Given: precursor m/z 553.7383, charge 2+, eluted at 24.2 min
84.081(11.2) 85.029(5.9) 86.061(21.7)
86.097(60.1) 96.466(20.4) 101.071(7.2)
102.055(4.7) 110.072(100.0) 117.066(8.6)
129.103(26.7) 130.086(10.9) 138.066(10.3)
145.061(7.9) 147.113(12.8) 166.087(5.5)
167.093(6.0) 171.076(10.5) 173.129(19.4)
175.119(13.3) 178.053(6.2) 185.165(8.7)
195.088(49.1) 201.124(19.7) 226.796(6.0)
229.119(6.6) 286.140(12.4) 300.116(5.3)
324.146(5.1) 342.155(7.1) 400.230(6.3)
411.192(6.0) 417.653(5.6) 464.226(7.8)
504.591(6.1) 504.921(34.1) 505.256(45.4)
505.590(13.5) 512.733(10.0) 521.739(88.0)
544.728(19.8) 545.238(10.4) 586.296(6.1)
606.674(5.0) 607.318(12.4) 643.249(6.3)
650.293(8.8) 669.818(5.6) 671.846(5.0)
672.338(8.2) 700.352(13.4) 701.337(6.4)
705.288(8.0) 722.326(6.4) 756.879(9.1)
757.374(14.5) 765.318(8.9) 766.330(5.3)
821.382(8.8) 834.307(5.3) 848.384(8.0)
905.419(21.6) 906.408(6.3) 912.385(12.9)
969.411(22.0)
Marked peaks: Imm-H = 110.072 | a(2) = 167.093 | y(1) = 175.119 | b(2) = 195.088 | b(3)-H2O = 324.146 | b(3) = 342.155 | y(4)-CH4SO = 400.230 | y(4) = 464.226 | precursor-CH4SO++ = 521.739 | precursor-H2O++ = 544.728 | y(6)-CH4SO = 586.296 | b(6) = 643.249 | y(6) = 650.293 | y(7) = 765.318 | y(8) = 912.385 | y(9) = 969.411
Rank 1: HGFDADAM(+15.99)AR (confidence 99%)
Mods: oxidation on M8
Molecular formula: C45H67N15O16S
Calculated mass: 1105.4611 Da
Intensity explained: 38%
Bond coverage: 6 of 9
Source protein: Acyl-CoA-binding domain-containing protein 6 (WBGene00091280, A0A2A6CHU4)
Organism: Pristionchus pacificus
Neutral mass: 1105.462 Da
Order taken from the database: A5-D6, A7-A9

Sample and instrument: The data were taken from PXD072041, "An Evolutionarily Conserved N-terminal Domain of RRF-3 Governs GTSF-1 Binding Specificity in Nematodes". Organisms in this study: Caenorhabditis briggsae and Pristionchus pacificus. Sample details: material: whole animals (gravid adults); genotype: wild type; treatment: IgG control (rabbit IgG); time: adult; extract: immunoprecipitation. The peptides come from proteins digested with trypsin. Instrument: Q Exactive Plus (fragmentation by HCD).